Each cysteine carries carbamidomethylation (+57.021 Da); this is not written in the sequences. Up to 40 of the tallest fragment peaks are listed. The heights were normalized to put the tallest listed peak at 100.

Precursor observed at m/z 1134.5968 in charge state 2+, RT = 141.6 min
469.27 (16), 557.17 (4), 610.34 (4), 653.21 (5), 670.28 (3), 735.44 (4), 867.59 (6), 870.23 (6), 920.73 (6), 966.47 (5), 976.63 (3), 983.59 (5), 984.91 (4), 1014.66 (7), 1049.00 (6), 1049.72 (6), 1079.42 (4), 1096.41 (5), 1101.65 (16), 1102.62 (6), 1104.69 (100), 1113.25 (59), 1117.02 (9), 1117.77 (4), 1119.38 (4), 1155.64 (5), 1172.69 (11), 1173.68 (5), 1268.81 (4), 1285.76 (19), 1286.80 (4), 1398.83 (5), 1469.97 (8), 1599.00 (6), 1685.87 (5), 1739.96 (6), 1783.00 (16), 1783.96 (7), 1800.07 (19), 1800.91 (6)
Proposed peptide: [Carbamyl]-QGAEQIEAILASFRQNPPQK
Conf.: fairly high, 85%
Also possible: another sequence or form - very low, 15%
Elemental formula: C98H158N30O32 | Monoisotopic mass: 2267.1658 Da | Error: +5.8 ppm | Backbone bonds with an ion: 12 of 19 | From protein: Phosphoglucomutase (pgcA, P18159) | Location: 467-486 | Measured neutral mass: 2267.179 Da
Interpreted peaks: 1800.07 [b16], 1285.76 [y11], 1783.00 [b16-17], 1101.65 [y9], 469.27 [y4], 1172.69 [y10], 1469.97 [y13], 1783.96 [b16-17 isotope], 1014.66 [y8], 1599.00 [y14], 920.73 [y16^2+], 867.59 [y7], 1800.91 [b16 isotope], 1102.62 [y9 isotope], 1398.83 [y12], 653.21 [b6-17], 1173.68 [y10 isotope], 1685.87 [b15], 966.47 [b9-17], 1155.64 [y10-17], 983.59 [b9], 735.44 [y13^2+], 1268.81 [y11-17], 557.17 [b5], 1286.80 [y11 isotope], 670.28 [b6]

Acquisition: Sample species: Bacillus subtilis subsp. subtilis str. 168. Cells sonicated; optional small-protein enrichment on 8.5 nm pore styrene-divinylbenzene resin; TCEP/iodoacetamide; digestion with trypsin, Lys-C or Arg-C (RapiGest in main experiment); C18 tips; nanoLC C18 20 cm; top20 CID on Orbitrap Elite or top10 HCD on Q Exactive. The sample: strain: 168 trp+; material: cells; extract: Lys-C digest; method: LTQ Orbitrap Elite, CID. The digestion used trypsin. Fragmentation | CID. Fragment m/z values are accurate only to about 0.5.